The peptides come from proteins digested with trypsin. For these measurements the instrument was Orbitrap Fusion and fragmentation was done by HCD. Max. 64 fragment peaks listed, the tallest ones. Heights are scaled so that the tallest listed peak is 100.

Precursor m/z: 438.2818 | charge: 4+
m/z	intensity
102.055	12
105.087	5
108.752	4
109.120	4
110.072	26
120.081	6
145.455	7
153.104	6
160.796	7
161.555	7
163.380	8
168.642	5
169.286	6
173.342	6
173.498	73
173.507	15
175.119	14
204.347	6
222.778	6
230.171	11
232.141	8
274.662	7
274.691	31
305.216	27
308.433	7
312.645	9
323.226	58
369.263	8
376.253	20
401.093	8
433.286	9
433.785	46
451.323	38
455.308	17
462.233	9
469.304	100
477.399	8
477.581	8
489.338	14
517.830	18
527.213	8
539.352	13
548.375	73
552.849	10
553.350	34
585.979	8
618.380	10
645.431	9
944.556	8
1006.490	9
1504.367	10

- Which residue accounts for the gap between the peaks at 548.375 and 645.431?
  Measured gap 97.056 versus residue mass 97.053: a match to proline (P).

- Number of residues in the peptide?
  The peptide is 8 residues long.

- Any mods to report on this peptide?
  Yes, the peptide carries a TMTpro tag on the N-terminus, a TMTpro tag on K1 and a TMTpro tag on K8.

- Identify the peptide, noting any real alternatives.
  [+304.2071]-K[+304.2071]EAPAPPK[+304.2071]
How sure: firm

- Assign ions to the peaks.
  102.055,imm E
274.691,y2 2+
305.216,cleaved tag
369.263,b1 2+
433.785,b2 2+
451.323,y1
469.304,b3 2+
517.830,b4 2+
548.375,y2
553.350,b5 2+
645.431,y3

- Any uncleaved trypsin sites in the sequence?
  1: after K1.

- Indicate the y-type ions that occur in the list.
  y1, y2 and y3.